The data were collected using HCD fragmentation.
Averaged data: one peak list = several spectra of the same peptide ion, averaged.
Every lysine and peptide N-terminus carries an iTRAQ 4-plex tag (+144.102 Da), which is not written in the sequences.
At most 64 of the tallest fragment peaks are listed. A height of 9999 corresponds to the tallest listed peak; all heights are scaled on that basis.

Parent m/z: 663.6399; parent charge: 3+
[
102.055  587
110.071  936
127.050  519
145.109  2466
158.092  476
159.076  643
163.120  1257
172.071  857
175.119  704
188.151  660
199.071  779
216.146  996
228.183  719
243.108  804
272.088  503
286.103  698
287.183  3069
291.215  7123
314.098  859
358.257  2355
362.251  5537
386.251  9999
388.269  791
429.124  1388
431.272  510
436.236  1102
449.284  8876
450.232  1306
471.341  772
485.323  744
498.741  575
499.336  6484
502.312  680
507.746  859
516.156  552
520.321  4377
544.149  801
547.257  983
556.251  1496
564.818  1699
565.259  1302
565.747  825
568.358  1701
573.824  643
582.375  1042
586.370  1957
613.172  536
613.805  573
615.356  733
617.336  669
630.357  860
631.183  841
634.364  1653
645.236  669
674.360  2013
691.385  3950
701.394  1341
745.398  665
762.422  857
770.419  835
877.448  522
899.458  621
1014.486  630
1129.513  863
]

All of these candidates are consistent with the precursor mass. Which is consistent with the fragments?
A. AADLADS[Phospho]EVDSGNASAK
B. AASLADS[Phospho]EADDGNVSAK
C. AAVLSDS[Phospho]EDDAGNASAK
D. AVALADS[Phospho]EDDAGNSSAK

Answer C: AAVLSDS[Phospho]EDDAGNASAK.

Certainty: firm
Peak labels: 291.22 (y1); 362.25 (y2); 449.28 (y3); 520.32 (y4); 634.36 (y5); 691.39 (y6); 762.42 (y7); 877.45 (y8); 216.15 (b1); 287.18 (b2); 386.25 (b3); 499.34 (b4); 586.37 (b5); 701.39 (b6); 431.27 (y3-18); 502.31 (y4-18); 617.34 (y5-17); 674.36 (y6-17); 745.40 (y7-17); 568.36 (b5-18); 770.42 (b7-98); 899.46 (b8-98); 1014.49 (b9-98); 1129.51 (b10-98); 188.15 (a1); 358.26 (a3); 471.34 (a4); 159.08 (internal AS); 172.07 (internal GN); 243.11 (internal AGN); 102.06 (E immonium); 145.11 (intact tag)